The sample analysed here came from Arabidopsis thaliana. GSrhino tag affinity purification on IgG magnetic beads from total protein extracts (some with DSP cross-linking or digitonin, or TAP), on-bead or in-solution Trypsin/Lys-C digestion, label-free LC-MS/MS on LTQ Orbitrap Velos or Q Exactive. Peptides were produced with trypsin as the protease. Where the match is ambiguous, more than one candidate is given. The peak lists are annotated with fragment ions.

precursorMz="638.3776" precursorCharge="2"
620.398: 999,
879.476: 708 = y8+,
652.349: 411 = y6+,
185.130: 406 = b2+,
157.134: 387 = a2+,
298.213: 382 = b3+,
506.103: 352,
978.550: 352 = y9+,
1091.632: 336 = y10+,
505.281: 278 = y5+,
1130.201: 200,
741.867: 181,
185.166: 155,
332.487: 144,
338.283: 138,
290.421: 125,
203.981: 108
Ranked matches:
1. AILVNIFGGIMK [90%]
Modified residues: none
Calculated mass: 1274.7421 Da
Mass error: -1.1 ppm
Matched intensity: 58%
Cleavages seen: 5 of 11
Precursor neutral mass: 1274.741 Da
Order not shown by the fragments: A1-I2, N5-I6, G8-K12